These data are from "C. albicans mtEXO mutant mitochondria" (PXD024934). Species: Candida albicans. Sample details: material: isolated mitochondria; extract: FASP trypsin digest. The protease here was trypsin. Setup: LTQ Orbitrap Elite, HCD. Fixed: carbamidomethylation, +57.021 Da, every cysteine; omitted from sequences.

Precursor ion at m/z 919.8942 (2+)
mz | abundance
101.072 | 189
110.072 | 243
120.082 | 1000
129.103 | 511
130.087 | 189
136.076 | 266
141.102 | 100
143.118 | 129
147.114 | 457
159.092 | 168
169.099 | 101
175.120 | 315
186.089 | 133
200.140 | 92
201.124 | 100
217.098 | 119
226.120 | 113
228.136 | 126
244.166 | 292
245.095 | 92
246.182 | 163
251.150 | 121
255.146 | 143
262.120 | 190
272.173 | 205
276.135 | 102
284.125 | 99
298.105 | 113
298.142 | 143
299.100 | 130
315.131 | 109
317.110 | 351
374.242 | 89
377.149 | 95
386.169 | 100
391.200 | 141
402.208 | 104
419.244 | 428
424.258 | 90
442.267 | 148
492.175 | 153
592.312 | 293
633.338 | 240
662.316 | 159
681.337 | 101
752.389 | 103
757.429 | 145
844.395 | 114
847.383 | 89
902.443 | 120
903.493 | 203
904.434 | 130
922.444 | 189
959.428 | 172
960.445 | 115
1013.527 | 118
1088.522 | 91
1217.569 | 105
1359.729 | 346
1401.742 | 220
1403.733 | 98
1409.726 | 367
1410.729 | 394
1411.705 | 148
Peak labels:
147.114 → y1 +K
246.182 → y2 +V
374.242 → y3 +Q
681.337 → y5 +CF
844.395 → y6 +Y
959.428 → y7 +D
262.120 → b2 +FN
377.149 → b3 +D
492.175 → b4 +D
129.103 → y1-H2O
130.087 → y1-NH3
245.095 → b2-NH3
101.072 → Q immonium
120.082 → F immonium
136.076 → Y immonium
Best candidate: FNDDMEKDYCFQVK
Assignment confidence: very high
Elemental formula: C80H115N19O27S2
Calculated monoisotopic mass: 1837.7651 Da
Precursor error: +4.7 ppm
Intensity explained: 31%
Cleavages seen: 9 of 13
Protein: Glucose-signaling factor 2 (CAALFM_C100210CA, A0A1D8PC56)
Species: Candida albicans
Precursor neutral mass: 1837.774 Da
Order not shown by the fragments: F1-N2, M5-K7, C10-F11